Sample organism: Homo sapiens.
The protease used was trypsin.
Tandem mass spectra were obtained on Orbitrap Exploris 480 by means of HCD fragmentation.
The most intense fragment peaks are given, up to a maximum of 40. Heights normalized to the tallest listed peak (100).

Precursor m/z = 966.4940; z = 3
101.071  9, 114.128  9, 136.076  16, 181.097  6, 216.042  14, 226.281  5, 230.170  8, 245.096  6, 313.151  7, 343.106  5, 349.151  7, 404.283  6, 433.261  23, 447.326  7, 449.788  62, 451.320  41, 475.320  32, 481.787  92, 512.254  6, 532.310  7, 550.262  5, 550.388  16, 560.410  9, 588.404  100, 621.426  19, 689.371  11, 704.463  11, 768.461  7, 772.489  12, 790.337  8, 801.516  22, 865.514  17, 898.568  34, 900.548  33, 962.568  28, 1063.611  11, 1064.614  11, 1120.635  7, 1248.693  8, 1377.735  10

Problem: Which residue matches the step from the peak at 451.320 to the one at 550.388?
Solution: The residue mass of valine (V) is 99.068, which matches the gap of 99.068.

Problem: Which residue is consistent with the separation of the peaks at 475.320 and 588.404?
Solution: A residue mass of 113.084, that of leucine or isoleucine (L/I), matches the observed gap of 113.084.

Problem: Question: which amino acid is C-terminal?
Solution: That is lysine (K).

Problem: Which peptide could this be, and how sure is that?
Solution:
  (tmtpro)-GLLPSQYGQEVYDT(ph)PPM(ox)AVK(tmtpro) (0.85)
  (tmtpro)-GLLPSQYGQEVY(ph)DTPPM(ox)AVK(tmtpro) (0.10)
The peaks do not settle the modification site.

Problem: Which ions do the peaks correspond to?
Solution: 451.320 y1 +K(tmtpro); 550.388 y2 +V; 621.426 y3 +A; 768.461 y4 +M(ox); 865.514 y5 +P; 433.261 y5^2+; 962.568 y6 +P; 481.787 y6^2+; 475.320 b2 +(tmtpro)-GL; 588.404 b3 +L; 772.489 b5 +PS; 900.548 b6 +Q; 1063.611 b7 +Y; 1120.635 b8 +G; 1248.693 b9 +Q; 1377.735 b10 +E; 704.463 y4-64; 801.516 y5-64; 898.568 y6-64; 449.788 y6-64^2+; 447.326 a2; 560.410 a3; 245.096 internal-PM(ox); 313.151 internal-PSQ; 349.151 internal-QYG; 512.254 internal-PPM(ox)AV; 101.071 Q immonium; 136.076 Y immonium; 1064.614 b7 iso1

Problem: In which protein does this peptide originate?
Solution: Breast cancer anti-estrogen resistance protein 1 (BCAR1, P56945), residues 256 to 275.

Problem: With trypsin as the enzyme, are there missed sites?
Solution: Count: 0.

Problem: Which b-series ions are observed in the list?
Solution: b2, b3, b5, b6, b7, b8, b9 and b10.

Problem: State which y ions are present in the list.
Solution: y1, y2, y3, y4, y5 and y6.